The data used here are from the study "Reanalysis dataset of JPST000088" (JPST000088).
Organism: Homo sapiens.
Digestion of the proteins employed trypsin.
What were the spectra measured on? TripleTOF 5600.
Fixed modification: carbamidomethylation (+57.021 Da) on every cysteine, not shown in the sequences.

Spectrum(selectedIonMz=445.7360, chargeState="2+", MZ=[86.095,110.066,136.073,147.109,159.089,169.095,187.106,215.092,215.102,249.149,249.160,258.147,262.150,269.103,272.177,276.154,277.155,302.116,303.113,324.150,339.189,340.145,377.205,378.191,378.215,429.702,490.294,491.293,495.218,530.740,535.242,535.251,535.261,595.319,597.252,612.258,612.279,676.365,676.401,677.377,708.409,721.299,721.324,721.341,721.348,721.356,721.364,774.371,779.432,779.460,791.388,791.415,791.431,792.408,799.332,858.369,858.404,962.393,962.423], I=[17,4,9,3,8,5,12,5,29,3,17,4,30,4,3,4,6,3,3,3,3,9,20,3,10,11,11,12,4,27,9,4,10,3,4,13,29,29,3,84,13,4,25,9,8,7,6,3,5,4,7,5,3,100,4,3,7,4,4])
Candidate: VDWLTEK
Conf.: 0.99
Modifications: none
Molecular formula: C41H63N9O13
Mass error: +3.3 ppm
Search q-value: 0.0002
Precursor neutral mass: 889.457 Da
Residues whose order the peaks leave open: E6-K7
Explained peaks:
215.102: b2
676.365: y5
377.205: y3
86.095: Imm-L/I
187.106: a2
490.294: y4
159.089: Imm-W
791.388: y6
276.154: y2
258.147: y2-H2O
774.371: y6-NH3